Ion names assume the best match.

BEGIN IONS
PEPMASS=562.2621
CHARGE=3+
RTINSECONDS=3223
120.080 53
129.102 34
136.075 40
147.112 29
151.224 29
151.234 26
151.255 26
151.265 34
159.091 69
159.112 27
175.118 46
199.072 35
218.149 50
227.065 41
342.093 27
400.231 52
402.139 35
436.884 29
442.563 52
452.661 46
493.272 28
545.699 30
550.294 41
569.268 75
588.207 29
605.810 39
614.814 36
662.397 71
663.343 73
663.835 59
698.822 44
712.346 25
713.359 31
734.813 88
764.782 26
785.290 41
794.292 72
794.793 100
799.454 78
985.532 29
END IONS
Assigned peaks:
* 120.080 = immonium F
* 159.091 = immonium W
* 175.118 = y1
* 227.065 = b2-H2O
* 342.093 = b3-H2O
* 400.231 = y6 2+
* 442.563 = y10 3+
* 493.272 = y7 2+
* 550.294 = y8 2+
* 605.810 = y9-H2O 2+
* 614.814 = y9 2+
* 662.397 = y5
* 663.343 = y10 2+
* 712.346 = y11-NH3 2+
* 799.454 = y6
* 985.532 = y7
Best hit: EDDPENWHVQIFR [secure]
Elemental formula: C75H105N21O24 | Mass error: +0.2 ppm | Observed mass: 1683.764 Da | Stretches of unproven order: E1-D3, V9-F12

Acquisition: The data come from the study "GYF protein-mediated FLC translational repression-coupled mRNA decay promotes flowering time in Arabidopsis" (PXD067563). The sample under study is from Arabidopsis thaliana. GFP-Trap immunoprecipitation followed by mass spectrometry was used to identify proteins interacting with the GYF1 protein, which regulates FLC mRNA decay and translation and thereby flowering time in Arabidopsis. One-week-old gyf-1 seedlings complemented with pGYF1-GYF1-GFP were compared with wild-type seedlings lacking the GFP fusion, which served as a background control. Recorded for this sample: material: seedlings; time: 1 week old; genotype: gyf-1 complemented with pGYF1-GYF1-GFP; treatment: GFP-Trap pull-down; extract: GFP-Trap immunoprecipitate, on-bead digest. Enzyme used for proteolysis: trypsin. Spectra were acquired by HCD fragmentation; the instrument was Orbitrap Eclipse.